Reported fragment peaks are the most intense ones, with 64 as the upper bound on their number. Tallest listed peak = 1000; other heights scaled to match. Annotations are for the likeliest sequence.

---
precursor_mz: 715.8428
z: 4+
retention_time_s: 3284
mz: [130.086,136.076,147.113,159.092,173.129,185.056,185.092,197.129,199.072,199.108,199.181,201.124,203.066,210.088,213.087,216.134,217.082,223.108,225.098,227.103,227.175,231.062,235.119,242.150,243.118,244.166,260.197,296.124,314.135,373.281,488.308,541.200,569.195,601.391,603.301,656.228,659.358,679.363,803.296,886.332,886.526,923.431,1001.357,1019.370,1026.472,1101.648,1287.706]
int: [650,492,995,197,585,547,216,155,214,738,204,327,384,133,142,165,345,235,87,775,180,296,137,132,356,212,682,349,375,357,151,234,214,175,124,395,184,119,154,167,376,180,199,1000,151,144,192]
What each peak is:
1019.370  b9
147.113  y1
227.103  internal-PE
199.108  internal-PE-CO
260.197  y2
130.086  y1-NH3
173.129  internal-SL-CO
656.228  b6
203.066  a2
886.526  y8
314.135  internal-TDP
373.281  y3
296.124  internal-TDP-H2O
217.082  internal-TD
201.124  internal-SL
231.062  b2
541.200  a5
185.092  internal-DP-CO
199.072  internal-TD-H2O
569.195  b5
199.181  internal-IL-CO
1001.357  b9-H2O
1287.706  y12
227.175  internal-IL
601.391  y5
886.332  b8-H2O
216.134  internal-SK
803.296  b7
488.308  y4
1101.648  y10
213.087  internal-DP
242.150  internal-LQ
225.098  internal-HS
Interpretation: DDSNHSFTDPESLQGESKGDILDILK
Confidence: almost certain, 99%
Mods: none
Chemical formula: C121H190N32O48
Precursor error: +0.4 ppm
Matched intensity: 78%
Bonds covered: 13 of 25
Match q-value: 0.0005
Source protein: Serpin family G member 1 (SERPING1, F7CZW9)
Observed mass: 2859.342 Da
Cleavage: one end was not made by the enzyme

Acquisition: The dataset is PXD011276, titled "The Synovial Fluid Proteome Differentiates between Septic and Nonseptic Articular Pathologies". Source species: Equus caballus. Sample details: material: synovial fluid; health: healthy; collection: post mortem, abattoir; extract: ProteoMiner low-abundance protein enrichment, on-bead tryptic digest. Protein digestion was performed with trypsin. MS used: Q Exactive.